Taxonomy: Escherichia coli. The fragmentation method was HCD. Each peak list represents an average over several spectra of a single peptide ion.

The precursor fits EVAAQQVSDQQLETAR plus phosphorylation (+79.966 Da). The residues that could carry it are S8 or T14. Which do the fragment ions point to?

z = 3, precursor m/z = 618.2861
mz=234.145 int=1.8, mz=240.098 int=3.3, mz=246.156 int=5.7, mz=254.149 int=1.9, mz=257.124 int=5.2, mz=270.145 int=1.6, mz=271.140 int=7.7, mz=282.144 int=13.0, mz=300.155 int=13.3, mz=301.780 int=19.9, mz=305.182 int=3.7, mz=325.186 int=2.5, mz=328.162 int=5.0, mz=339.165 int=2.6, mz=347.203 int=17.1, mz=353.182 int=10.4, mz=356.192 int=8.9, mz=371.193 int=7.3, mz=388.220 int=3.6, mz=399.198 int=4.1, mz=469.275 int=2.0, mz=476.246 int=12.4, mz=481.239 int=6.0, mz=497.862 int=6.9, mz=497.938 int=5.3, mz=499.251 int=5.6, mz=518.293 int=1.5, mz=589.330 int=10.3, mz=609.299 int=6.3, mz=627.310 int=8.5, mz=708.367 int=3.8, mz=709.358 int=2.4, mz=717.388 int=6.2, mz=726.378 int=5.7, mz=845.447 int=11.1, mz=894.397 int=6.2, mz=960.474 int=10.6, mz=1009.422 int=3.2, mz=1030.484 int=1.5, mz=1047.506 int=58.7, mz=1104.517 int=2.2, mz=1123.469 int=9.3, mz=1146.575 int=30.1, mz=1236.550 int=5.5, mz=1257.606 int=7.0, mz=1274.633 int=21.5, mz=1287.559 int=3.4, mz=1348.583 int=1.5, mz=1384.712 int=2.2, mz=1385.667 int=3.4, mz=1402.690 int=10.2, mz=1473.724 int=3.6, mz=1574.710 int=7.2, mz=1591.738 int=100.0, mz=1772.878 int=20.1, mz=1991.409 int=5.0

For y3 at 347.203, y4 at 476.246 and y7 at 845.447, S8 gives a match and placement on T14 gives none. Answer: S8 (EVAAQQVS[Phospho]DQQLETAR).

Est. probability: 0.99
Peaks accounted for:
  347.20 y3
  300.16 b3
  282.14 b3-H2O
  476.25 y4
  845.45 y7
  960.47 y8
  353.18 b4-H2O
  589.33 y5
  356.19 internal QQV
  627.31 b6
  271.14 internal AAQ
  371.19 b4
  609.30 b6-H2O
  717.39 y6
  481.24 b5-H2O
  246.16 y2
  726.38 b7
  499.25 b5
  328.16 internal AQQ
  399.20 internal AAQQ
  708.37 b7-H2O
  709.36 b7-NH3